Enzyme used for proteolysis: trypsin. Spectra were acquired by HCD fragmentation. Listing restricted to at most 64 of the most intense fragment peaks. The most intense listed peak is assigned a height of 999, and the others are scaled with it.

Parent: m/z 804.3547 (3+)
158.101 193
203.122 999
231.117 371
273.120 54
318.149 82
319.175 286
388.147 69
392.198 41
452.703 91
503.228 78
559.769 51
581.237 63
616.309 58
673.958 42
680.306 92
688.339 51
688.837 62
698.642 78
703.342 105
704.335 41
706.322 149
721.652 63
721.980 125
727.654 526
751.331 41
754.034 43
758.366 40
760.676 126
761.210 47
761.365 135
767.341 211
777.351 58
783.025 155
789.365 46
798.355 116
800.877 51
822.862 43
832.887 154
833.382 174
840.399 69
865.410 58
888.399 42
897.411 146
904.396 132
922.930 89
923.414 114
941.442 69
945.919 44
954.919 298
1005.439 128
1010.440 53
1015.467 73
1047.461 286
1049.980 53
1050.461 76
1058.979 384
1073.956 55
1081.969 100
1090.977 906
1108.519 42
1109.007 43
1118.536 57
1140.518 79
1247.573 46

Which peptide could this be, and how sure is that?
MVSGQDESSDKEITHSVM[Oxidation]DSGR (prob. 99%)

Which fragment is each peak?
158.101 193 unassigned
203.122 999 a(2)
231.117 371 b(2)
273.120 54 SGQ internal
318.149 82 b(3)
319.175 286 y(3)
388.147 69 SGQD internal
392.198 41 unassigned
452.703 91 y(8)(2+)
503.228 78 b(5)
559.769 51 y(10)(2+)
581.237 63 y(5)
616.309 58 y(6)-CH4SO
673.958 42 unassigned
680.306 92 y(6)
688.339 51 y(12)(2+)
688.837 62 y(12)(2+) iso1
698.642 78 y(19)(3+)
703.342 105 y(7)-CH4SO
704.335 41 unassigned
706.322 149 unassigned
721.652 63 unassigned
721.980 125 unassigned
727.654 526 y(20)(3+)
751.331 41 unassigned
754.034 43 unassigned
758.366 40 unassigned
760.676 126 y(21)(3+)
761.210 47 unassigned
761.365 135 unassigned
767.341 211 y(7)
777.351 58 unassigned
783.025 155 precursor-CH4SO(3+)
789.365 46 y(14)(2+)
798.355 116 precursor-H2O(3+)
800.877 51 unassigned
822.862 43 b(15)(2+)
832.887 154 y(15)(2+)
833.382 174 y(15)(2+) iso1
840.399 69 y(8)-CH4SO
865.410 58 y(16)-CH4SO(2+)
888.399 42 y(16)-H2O(2+)
897.411 146 y(16)(2+)
904.396 132 y(8)
922.930 89 unassigned
923.414 114 unassigned
941.442 69 y(9)-CH4SO
945.919 44 y(17)-H2O(2+)
954.919 298 y(17)(2+)
1005.439 128 y(9)
1010.440 53 y(18)-NH3(2+)
1015.467 73 y(19)-CH4SO(2+)
1047.461 286 y(19)(2+)
1049.980 53 unassigned
1050.461 76 unassigned
1058.979 384 y(20)-CH4SO(2+)
1073.956 55 unassigned
1081.969 100 y(20)-H2O(2+)
1090.977 906 y(20)(2+)
1108.519 42 y(21)-CH4SO(2+)
1109.007 43 unassigned
1118.536 57 y(10)
1140.518 79 y(21)(2+)
1247.573 46 y(11)